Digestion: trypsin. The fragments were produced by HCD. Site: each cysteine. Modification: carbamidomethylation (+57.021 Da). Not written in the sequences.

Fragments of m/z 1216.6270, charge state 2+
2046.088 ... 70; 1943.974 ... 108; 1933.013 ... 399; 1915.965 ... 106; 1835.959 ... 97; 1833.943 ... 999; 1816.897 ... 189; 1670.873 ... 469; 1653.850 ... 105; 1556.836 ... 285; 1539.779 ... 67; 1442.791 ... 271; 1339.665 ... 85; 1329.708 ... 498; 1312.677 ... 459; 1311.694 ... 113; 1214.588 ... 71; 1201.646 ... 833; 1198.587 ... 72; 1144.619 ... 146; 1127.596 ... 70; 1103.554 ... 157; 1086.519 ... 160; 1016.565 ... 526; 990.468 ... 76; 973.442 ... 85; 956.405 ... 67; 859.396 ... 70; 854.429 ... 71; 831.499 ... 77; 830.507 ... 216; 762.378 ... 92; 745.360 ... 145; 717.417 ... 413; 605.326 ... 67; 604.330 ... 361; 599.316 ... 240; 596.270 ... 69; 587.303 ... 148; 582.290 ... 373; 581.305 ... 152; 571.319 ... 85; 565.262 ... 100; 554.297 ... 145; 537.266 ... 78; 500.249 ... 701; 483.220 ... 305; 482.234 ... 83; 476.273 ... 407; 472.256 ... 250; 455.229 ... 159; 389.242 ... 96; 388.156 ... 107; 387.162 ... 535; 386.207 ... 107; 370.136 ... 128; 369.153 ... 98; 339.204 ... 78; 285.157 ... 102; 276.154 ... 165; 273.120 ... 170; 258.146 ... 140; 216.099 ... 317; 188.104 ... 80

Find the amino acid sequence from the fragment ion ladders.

The neutral mass is 2431.239 Da for the 2+ precursor at m/z 1216.6270.

Starting from water plus a proton (19.018), the y series reads from the C-terminus:
y2 276.154: +257.136 = a gap that fits A + W, or E + K, or R + T (order open)
y3 389.242: +113.088 = L/I
y4 476.273: +87.031 = S
y5 604.330: +128.057 = Q
y6 717.417: +113.087 = L/I
y7 830.507: +113.090 = L/I
y9 1016.565: +186.058 = a gap that fits A + D, or E + G (order open)
y10 1144.619: +128.054 = Q
y11 1201.646: +57.027 = G
y12 1329.708: +128.062 = Q
y13 1442.791: +113.083 = L/I
y14 1556.836: +114.045 = N
y15 1670.873: +114.037 = N
y16 1833.943: +163.070 = Y
y17 1933.013: +99.070 = V
y18 2046.088: +113.075 = L/I
What remains between the final y ion and the whole peptide (MH+)? 386.16 = residues not identified by this step

b-ion ladder, read starting at the N-terminus, from a single proton (1.007):
b2 216.099: +215.092 = a gap that fits N + T, or Q + S (order open)
b3 273.120: +57.021 = G
b4 387.162: +114.042 = N
b5 500.249: +113.087 = L/I
b6 599.316: +99.067 = V
b7 762.378: +163.062 = Y
b9 990.468: +228.090 = a gap that fits M + P, or N + N (order open)
b10 1103.554: +113.086 = L/I

Putting the steps together: <gap 215.092>GNLVYNNLQGQ<gap 186.058>LLQSL<gap 257.136>. This is not a full sequence. Any L could be I.

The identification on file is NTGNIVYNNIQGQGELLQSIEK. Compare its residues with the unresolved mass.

NT weighs 215.091, for the gap of 215.092.
GE weighs 186.064, for the gap of 186.058.
EK weighs 257.138, for the gap of 257.136.
The whole peptide comes to 2431.234 Da, against 2431.239 measured.

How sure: 0.99
Peaks accounted for:
m/z 188.104: a2
m/z 216.099: b2
m/z 258.146: y2-H2O
m/z 273.120: b3
m/z 276.154: y2
m/z 285.157: internal-GNI
m/z 369.153: b4-H2O
m/z 370.136: b4-NH3
m/z 386.207: internal-TGNI
m/z 387.162: b4
m/z 389.242: y3
m/z 472.256: a5
m/z 476.273: y4
m/z 482.234: b5-H2O
m/z 483.220: b5-NH3
m/z 500.249: b5
m/z 571.319: a6
m/z 581.305: b6-H2O
m/z 582.290: b6-NH3
m/z 587.303: y5-NH3
m/z 599.316: b6
m/z 604.330: y5
m/z 717.417: y6
m/z 745.360: b7-NH3
m/z 762.378: b7
m/z 830.507: y7
m/z 859.396: b8-NH3
m/z 973.442: b9-NH3
m/z 990.468: b9
m/z 1016.565: y9
m/z 1086.519: b10-NH3
m/z 1103.554: b10
m/z 1127.596: y10-NH3
m/z 1144.619: y10
m/z 1201.646: y11
m/z 1214.588: b11-NH3
m/z 1311.694: y12-H2O
m/z 1312.677: y12-NH3
m/z 1329.708: y12
m/z 1442.791: y13
m/z 1556.836: y14
m/z 1653.850: y15-NH3
m/z 1670.873: y15
m/z 1816.897: y16-NH3
m/z 1833.943: y16
m/z 1915.965: y17-NH3
m/z 1933.013: y17
m/z 2046.088: y18